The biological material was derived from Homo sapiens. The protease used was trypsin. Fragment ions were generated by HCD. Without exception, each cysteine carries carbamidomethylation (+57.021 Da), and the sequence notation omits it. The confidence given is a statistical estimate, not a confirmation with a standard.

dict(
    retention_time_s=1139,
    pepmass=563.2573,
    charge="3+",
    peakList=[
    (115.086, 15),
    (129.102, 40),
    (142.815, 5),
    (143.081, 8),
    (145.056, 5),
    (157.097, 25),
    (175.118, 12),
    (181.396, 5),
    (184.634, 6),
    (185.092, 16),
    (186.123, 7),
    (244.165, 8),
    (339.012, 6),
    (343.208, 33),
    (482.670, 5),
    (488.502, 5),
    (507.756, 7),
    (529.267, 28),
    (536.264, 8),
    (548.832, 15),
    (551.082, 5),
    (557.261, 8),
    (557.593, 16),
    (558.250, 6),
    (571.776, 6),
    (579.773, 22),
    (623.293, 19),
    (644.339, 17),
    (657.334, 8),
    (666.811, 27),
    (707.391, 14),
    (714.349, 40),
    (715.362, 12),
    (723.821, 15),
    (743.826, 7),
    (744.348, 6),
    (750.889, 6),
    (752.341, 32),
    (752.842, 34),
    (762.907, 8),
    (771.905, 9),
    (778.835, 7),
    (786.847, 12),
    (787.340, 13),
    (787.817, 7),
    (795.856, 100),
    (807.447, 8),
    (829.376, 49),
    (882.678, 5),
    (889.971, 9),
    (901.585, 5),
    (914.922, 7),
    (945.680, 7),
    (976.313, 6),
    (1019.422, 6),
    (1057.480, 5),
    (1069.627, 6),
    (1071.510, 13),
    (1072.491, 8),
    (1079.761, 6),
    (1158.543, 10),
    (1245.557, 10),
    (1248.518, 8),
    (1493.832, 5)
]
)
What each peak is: 175.118 = y1 +R, 343.208 = y3 +PA, 529.267 = y5 +GE, 657.334 = y6 +Q, 714.349 = y7 +G, 829.376 = y8 +N[+0.9840], 507.756 = y10++ +GK, 1071.510 = y11 +G, 536.264 = y11++, 1158.543 = y12 +S, 579.773 = y12++, 623.293 = y13++ +S, 666.811 = y14++ +S, 723.821 = y15++ +N, 752.341 = y16++ +G, 795.856 = y17++ +S, 185.092 = b2 +PS, 743.826 = y16-NH3++, 786.847 = y17-H2O++, 787.340 = y17-NH3++, 157.097 = a2, 557.261 = precursor-H2O+++, 186.123 = internal-GK, 557.593 = precursor-H2O+++ isotope, 752.842 = y16++ isotope
Interpretation: PSGNSSSGGKN[+0.9840]GQGEPAR (99%)
Formula: C65H106N24O29
Monoisotopic mass: 1686.7558 Da
Error: -3.4 ppm
Protein: Peptidyl-prolyl cis-trans isomerase NIMA-interacting 1 (PIN1, Q13526)
Residues: 37-54
Precursor neutral mass: 1686.750 Da